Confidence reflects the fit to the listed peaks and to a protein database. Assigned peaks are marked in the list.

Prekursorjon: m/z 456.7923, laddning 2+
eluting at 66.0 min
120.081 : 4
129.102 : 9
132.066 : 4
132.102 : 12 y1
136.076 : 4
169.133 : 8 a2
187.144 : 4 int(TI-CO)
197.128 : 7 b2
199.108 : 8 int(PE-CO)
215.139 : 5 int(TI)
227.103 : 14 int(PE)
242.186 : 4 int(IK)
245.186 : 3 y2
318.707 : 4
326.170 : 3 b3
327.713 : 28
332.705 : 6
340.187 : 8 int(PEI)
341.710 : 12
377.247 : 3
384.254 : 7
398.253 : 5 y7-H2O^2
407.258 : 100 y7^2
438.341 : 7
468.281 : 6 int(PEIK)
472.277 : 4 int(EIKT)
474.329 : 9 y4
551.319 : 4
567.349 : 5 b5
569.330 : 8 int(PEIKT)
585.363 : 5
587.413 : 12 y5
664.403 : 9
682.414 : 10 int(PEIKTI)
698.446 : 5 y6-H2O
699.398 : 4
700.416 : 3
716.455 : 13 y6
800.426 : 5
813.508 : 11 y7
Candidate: VPEIKTIL (confidence 99%)
Mods: none
Formula: C43H77N9O12
Matched intensity: 69%
Cleavages seen: 7 of 7
Protein match: Apolipoprotein B-100 (APOB, P04114)
Protein positions: 2587-2594
Species: Homo sapiens
Observed mass: 911.570 Da

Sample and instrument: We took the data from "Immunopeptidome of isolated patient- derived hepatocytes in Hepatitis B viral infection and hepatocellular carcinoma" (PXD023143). The sample derives from Homo sapiens. Recorded for this sample: extract: HLA-I bound peptides (immunoprecipitation). The peptides were measured without protease digestion. Instrument = Orbitrap Fusion Lumos; fragmentation = HCD.